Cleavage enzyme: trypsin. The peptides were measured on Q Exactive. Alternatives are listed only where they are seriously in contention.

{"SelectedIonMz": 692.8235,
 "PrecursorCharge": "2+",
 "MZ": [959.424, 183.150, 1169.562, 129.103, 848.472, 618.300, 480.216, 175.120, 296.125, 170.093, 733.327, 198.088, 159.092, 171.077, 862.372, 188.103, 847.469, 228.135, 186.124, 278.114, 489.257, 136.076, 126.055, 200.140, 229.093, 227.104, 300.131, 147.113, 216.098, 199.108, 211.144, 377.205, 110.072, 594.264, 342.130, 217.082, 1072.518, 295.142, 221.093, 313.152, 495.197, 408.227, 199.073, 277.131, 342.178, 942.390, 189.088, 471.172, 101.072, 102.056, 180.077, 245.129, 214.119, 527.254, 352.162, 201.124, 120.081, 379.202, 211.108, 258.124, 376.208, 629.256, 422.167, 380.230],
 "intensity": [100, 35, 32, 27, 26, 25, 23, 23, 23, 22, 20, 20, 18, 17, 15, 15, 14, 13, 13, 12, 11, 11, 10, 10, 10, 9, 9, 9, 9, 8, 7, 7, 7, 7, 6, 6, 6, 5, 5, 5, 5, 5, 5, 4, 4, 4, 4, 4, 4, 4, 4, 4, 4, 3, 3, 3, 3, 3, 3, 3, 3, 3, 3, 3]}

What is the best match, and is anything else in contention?
  QSPLPEDEWQR: highly likely

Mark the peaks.
a_1+ = 101.07; imm E = 102.06; imm W = 159.09; y_1+ = 175.12; int PL-CO = 183.15; a_2+ = 188.10; b_2-H2O+ = 198.09; b_2-NH3+ = 199.07; int PE-CO = 199.11; int PL = 211.14; b_2+ = 216.10; int PE = 227.10; b_3-H2O+ = 295.14; b_3-NH3+ = 296.13; b_3+ = 313.15; int PED = 342.13; b_4-H2O+ = 408.23; int PEDE = 471.17; y_7++ = 480.22; y_3+ = 489.26; y_4+ = 618.30; y_5+ = 733.33; y_6+ = 862.37; y_7-NH3+ = 942.39; y_7+ = 959.42; y_8+ = 1072.52; y_9+ = 1169.56